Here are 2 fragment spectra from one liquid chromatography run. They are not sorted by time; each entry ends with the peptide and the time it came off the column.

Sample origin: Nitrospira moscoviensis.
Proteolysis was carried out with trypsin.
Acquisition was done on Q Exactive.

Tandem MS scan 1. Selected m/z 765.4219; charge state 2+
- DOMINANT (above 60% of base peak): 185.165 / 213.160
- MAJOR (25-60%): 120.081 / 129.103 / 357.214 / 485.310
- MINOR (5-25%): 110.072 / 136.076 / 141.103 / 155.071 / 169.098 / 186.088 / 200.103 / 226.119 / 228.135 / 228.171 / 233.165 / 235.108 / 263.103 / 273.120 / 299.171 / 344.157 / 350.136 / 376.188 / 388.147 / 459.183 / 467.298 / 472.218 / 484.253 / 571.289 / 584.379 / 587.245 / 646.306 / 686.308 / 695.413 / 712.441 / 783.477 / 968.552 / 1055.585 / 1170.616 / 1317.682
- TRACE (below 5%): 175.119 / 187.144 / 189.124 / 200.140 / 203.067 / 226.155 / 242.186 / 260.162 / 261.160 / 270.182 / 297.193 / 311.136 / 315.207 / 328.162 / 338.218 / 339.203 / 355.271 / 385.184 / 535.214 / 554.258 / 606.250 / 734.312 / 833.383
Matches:
1) VLFDSGQAQVKPAGL: 99%
Peak annotations:
imm(F) 120.08
int(PA-CO) 141.10
int(PA) 169.10
a_2 185.17
int(GQ) 186.09
y_2 189.12
int(QA) 200.10
int(QV-CO) 200.14
int(DS) 203.07
b_2 213.16
int(PAG) 226.12
int(KP) 226.16
int(QV) 228.14
int(VK) 228.17
int(LF-CO) 233.17
int(FD-CO) 235.11
y_3 260.16
int(LF) 261.16
int(FD) 263.10
int(SGQ) 273.12
int(KPA) 297.19
int(AQV) 299.17
int(QAQ) 328.16
y_4-H2O 339.20
int(SGQA) 344.16
int(FDS) 350.14
y_4 357.21
int(LFD) 376.19
int(GQAQ) 385.18
int(DSGQ) 388.15
y_5 485.31
y_6 584.38
y_7-NH3 695.41
y_7 712.44
y_8 783.48
y_10 968.55
y_11 1055.59
y_12 1170.62
y_13 1317.68
Recorded at 25.8 min

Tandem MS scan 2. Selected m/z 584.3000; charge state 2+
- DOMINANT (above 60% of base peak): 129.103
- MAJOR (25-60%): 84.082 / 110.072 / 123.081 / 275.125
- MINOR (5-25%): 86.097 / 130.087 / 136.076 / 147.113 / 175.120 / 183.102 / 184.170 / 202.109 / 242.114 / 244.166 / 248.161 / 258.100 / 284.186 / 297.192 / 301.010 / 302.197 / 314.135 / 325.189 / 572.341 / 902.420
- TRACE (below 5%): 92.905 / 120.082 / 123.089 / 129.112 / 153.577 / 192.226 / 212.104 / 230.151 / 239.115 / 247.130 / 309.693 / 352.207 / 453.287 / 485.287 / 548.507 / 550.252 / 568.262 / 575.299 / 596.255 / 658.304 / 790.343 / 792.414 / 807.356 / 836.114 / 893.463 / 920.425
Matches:
1) HHTGYPGGLKT: 99%
Peak annotations:
imm(K-NH3) 84.08
imm(L/I) 86.10
imm(H) 110.07
imm(Y) 136.08
int(PGG) 212.10
y_2-H2O 230.15
a_2 247.13
y_2 248.16
b_2 275.13
int(PGGL) 325.19
a_5 568.26
y_6 572.34
precursor-H2O++ 575.30
b_5 596.26
y_8 792.41
b_8 807.36
y_9 893.46
b_9-H2O 902.42
b_9 920.43
Recorded at 9.5 min